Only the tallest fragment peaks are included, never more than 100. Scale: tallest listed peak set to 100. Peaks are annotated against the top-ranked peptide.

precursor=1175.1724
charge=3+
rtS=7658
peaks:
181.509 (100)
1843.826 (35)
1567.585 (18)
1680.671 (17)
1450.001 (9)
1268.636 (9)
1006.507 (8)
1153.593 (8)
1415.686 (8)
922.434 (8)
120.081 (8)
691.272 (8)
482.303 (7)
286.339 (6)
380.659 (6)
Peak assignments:
1006.507: y9
1153.593: y10 +F
1268.636: y11 +D
1415.686: y12 +F
1843.826: y16
922.434: y16^2
1567.585: b13
1680.671: b14 +I
120.081: imm F
Proposed peptide: NKDDEC(cam)FGDDIEEIPDTDFDFEGNLALFDK
Chance of being right: 60%

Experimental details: The sample analysed here came from Homo sapiens. The sample: strain: HEK293T; material: cells; genotype: overexpression of FLAG-tagged LARS; extract: anti-FLAG affinity purification, in-gel digest of LARS band. Enzymatic digestion was performed using trypsin. MS used: Orbitrap Eclipse.